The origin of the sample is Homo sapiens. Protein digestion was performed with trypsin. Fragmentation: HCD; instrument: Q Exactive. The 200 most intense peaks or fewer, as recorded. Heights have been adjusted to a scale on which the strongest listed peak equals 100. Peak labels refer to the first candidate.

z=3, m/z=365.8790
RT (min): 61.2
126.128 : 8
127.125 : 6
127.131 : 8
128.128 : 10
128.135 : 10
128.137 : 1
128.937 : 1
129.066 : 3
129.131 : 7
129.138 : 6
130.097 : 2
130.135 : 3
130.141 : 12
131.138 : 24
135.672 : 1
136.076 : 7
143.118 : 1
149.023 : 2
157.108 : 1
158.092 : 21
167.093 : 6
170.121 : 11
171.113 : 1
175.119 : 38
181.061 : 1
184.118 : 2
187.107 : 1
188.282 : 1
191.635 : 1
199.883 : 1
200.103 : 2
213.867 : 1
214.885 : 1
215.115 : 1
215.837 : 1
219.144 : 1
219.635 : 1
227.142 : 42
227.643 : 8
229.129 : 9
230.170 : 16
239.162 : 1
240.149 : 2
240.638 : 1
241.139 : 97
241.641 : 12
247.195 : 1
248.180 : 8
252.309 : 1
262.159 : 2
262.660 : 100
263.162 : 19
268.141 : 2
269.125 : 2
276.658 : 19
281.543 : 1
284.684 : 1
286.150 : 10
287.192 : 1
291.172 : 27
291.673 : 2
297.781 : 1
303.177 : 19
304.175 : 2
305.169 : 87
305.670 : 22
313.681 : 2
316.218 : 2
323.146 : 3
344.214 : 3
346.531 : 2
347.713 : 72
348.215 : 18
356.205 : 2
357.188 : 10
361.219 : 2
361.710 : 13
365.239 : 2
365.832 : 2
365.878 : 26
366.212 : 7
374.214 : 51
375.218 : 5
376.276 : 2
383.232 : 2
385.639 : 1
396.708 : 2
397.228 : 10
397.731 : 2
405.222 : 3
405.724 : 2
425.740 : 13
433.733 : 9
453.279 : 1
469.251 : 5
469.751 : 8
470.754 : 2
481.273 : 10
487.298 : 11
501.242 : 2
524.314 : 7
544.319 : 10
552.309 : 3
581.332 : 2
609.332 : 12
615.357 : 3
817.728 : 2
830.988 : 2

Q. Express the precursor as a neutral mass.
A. The expression (m/z − 1.00728) × 3 evaluates to 1094.615 Da.

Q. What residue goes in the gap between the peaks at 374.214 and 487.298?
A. Gap of 113.084 observed, consistent with residue mass 113.084 for leucine or isoleucine (L/I).

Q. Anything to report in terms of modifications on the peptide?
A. Yes; a TMT 6/10/11-plex tag on the N-terminus.

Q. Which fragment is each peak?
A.
y1+: 175.119
y3+: 374.214
y4+: 487.298
y5+: 544.319
y7++: 405.222
b1+: 287.192
b3+: 552.309
b3++: 276.658
b4+: 609.332
b4++: 305.169
b5++: 361.710
b6++: 425.740
y1-H2O+: 157.108
y1-NH3+: 158.092
y2-NH3+: 229.129
y3-H2O+: 356.205
y3-NH3+: 357.188
y7-NH3++: 396.708
a3+: 524.314
a4+: 581.332
p+++: 365.878
internal HQG: 323.146
whole tag: 230.170
reporter ion: 126.128
reporter ion: 127.125
reporter ion: 127.131
reporter ion: 128.128
reporter ion: 128.135
reporter ion: 128.137
reporter ion: 129.131
reporter ion: 129.138
reporter ion: 130.135
reporter ion: 130.141
reporter ion: 131.138
b4++ isotope: 305.670
p+++ isotope: 366.212
y3+ isotope: 375.218
y7++ isotope: 405.724

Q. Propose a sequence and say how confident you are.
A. [+229.1629]-GHQGLQAR [high, 98%]

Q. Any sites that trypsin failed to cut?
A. The peptide contains none.

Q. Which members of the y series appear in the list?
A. y1, y3, y4, y5 and y7.

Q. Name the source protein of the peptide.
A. THAP domain-containing protein 3 (THAP3, Q8WTV1), residues 225 to 232.

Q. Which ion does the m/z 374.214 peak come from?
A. Identity of m/z 374.214: y3+ - the last 3 residues (QAR), charge 1+.